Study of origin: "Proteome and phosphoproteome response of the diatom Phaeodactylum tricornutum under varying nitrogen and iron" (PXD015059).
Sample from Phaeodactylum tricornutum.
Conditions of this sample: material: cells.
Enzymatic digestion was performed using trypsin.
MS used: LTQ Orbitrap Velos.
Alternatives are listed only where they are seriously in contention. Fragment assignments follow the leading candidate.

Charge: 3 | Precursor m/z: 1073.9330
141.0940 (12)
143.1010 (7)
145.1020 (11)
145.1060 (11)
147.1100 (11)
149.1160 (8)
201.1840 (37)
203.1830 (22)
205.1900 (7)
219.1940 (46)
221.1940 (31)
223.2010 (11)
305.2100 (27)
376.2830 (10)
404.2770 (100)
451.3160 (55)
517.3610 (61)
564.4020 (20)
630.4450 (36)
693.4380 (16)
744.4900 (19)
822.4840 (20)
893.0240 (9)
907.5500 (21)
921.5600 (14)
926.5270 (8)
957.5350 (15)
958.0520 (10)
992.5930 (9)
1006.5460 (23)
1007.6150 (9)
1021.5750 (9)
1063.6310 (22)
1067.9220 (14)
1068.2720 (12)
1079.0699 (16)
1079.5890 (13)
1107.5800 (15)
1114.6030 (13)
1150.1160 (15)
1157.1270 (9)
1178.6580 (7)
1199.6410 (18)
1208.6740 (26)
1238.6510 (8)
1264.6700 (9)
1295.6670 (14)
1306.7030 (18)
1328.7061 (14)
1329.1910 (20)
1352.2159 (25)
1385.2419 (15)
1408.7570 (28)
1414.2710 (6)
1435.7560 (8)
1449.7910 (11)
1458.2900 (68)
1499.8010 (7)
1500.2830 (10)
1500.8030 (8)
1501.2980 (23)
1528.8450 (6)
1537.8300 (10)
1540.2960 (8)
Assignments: 451.3160 [y1], 564.4020 [y2], 693.4380 [y3], 822.4840 [y4], 921.5600 [y5], 992.5930 [y6], 1063.6310 [y7], 1178.6580 [y8], 1306.7030 [y10], 1435.7560 [y11], 1006.5460 [y14^2+], 1107.5800 [y16^2+], 1157.1270 [y17^2+], 1238.6510 [y18^2+], 1295.6670 [y19^2+], 1352.2159 [y20^2+], 1408.7570 [y21^2+], 404.2770 [b1], 517.3610 [b2], 630.4450 [b3], 744.4900 [b4], 907.5500 [b5], 1208.6740 [b8], 893.0240 [b11^2+], 957.5350 [b12^2+], 1021.5750 [b14^2+], 1079.0699 [b15^2+], 1114.6030 [b16^2+], 1150.1160 [b17^2+], 1199.6410 [b18^2+], 1328.7061 [b20^2+], 1385.2419 [b21^2+], 376.2830 [a1], 1067.9220 [precursor-18^3+], 1068.2720 [precursor-17^3+], 305.2100 [whole tag]
Possible identities:
#1 [+304.2054]-VIINYVSDGSK[+304.2054]EGADAAVEEIK[+304.2054] | 0.99
Calculated monoisotopic mass: 3218.7803 Da | Error: -1.0 ppm | Intensity explained: 63% | Cleavages seen: 17 of 21 | From protein: 3-oxoacyl-[acyl-carrier-protein] reductase (PTTT1_LOCUS8594, A0A8J9X0Q6) | Position in protein: 33-54 | Order not fixed by the main ion series: S7-D8, G9-K11, G13-A14